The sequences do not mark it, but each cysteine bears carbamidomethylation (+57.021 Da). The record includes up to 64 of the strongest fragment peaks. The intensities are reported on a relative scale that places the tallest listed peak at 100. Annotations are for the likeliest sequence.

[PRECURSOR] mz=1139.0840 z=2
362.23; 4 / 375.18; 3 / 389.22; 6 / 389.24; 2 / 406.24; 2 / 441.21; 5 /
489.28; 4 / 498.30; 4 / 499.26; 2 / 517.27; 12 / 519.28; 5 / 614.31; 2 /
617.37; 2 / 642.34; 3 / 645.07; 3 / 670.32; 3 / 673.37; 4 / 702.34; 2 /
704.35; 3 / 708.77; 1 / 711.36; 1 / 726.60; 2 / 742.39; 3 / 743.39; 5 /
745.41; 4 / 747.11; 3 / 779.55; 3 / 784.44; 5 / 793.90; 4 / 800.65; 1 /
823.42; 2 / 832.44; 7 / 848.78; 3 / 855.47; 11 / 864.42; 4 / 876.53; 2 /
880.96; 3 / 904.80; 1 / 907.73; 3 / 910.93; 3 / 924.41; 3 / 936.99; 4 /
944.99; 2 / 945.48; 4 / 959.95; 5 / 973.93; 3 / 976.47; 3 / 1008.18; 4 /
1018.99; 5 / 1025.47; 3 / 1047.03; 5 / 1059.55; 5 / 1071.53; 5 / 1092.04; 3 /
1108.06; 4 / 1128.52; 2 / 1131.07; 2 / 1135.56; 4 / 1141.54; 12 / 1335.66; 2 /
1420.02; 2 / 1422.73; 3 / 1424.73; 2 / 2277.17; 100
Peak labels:
ion	m/z
y3 +LEK	389.24
y6 +LQD	745.41
y7 +S	832.44
y9 +QV	1059.55
y11 +EF	1335.66
y12 +S	1422.73
y15^2 +PQL	880.96
y16^2 +Q	944.99
y18^2 +GF	1047.03
b4	389.22
b5 +Q	517.27
b7 +PQ	742.39
b8 +L	855.47
b10 +SE	1071.53
y5-H2O	614.31
y14-H2O^2	823.42
b5-H2O	499.26
prec	2277.17
Rank 1: AIGFQPQLSEFQVSLQDLEK (99%)
Elemental formula: C103H161N25O33; Calculated monoisotopic mass: 2276.1689 Da; Precursor mass error: -6.8 ppm; Cleavages seen: 11 of 19; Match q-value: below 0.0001; From protein: Nuclease EXOG, mitochondrial (EXOG, E1BAZ9); Location: 255-274; Residues the ladder does not order: A1-I2, G3-F4, P6-Q7, Q12-V13, L15-D17, L18-K20

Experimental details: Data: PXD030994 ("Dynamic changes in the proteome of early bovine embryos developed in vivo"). This one is from Bos taurus. Proteolysis was carried out with trypsin. Source instrument: timsTOF Pro.